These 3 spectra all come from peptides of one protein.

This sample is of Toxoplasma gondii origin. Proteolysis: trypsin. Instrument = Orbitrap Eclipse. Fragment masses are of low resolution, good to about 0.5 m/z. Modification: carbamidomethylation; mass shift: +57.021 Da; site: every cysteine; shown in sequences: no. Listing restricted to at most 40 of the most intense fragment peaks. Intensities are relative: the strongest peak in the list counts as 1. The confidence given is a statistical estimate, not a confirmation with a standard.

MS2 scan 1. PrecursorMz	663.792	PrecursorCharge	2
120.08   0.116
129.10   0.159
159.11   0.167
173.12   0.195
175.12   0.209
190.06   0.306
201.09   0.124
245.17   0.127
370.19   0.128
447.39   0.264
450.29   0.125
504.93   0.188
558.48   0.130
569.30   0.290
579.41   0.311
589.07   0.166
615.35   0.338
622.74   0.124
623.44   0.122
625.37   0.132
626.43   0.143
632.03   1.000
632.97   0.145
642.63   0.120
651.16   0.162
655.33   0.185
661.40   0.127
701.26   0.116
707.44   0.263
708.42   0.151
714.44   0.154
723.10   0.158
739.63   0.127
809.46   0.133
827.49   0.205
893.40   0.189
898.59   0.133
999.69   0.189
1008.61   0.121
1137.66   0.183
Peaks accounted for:
y(1): 175.12
y(3): 450.29
y(4): 579.41
y(5): 707.44
y(6): 893.40
y(6)^2: 447.39
y(7): 1008.61
y(7)^2: 504.93
y(8): 1137.66
y(8)^2: 569.30
b(1): 190.06
imm F: 120.08
imm W: 159.11
y(5) iso1: 708.42
Putative peptide: [Acetyl]-M[Oxidation]EDWKEQFR
How sure: 0.99

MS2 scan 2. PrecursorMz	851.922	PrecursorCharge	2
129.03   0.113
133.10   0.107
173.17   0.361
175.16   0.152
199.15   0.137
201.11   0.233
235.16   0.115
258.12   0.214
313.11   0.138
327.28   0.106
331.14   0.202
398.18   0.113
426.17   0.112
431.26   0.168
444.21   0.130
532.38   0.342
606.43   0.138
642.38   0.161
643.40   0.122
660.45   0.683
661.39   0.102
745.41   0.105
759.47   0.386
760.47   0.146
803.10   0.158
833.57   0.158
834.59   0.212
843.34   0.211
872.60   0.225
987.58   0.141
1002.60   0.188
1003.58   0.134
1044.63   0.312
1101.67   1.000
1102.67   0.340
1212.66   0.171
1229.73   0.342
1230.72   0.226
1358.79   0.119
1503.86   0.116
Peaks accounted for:
y(1): 175.16
y(3): 431.26
y(4): 532.38
y(5): 660.45
y(6): 759.47
y(7): 872.60
y(8): 987.58
y(9): 1044.63
y(10): 1101.67
y(11): 1229.73
y(12): 1358.79
b(2): 201.11
b(3): 258.12
y(11)-17: 1212.66
y(11)-18^2: 606.43
b(4)-18: 327.28
a(2): 173.17
b(7)-17 or y(5)-18: 642.38
y(5) iso1: 661.39
y(6) iso1: 760.47
y(10) iso1: 1102.67
y(11) iso1: 1230.72
Putative peptide: SIGSEQGGDLVQTQQR
How sure: 0.99

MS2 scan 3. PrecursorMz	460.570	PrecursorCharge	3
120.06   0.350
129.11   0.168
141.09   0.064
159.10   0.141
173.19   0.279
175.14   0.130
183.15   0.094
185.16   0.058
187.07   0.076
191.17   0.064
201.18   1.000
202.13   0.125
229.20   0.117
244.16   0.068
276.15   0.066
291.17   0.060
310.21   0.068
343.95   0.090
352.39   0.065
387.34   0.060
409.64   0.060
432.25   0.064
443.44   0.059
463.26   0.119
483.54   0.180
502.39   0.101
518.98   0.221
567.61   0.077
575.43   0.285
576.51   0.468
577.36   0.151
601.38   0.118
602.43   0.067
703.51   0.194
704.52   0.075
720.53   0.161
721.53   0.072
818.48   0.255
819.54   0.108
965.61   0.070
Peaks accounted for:
y(1): 175.14
y(2): 276.15
y(4): 575.43
y(5): 703.51
y(5)^2: 352.39
y(6): 818.48
y(6)^2: 409.64
y(7): 965.61
y(7)^2: 483.54
y(8)^2: 518.98
y(9)^2: 576.51
b(2): 229.20
a(2): 201.18
imm F: 120.06
imm W: 159.10
y(5) iso1: 704.52
y(6) iso1: 819.54
Putative peptide: DLDAFDKIWTR
How sure: 0.99

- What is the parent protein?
  P-type Cu(+) transporter (PMCAA1, A0A125YSP6).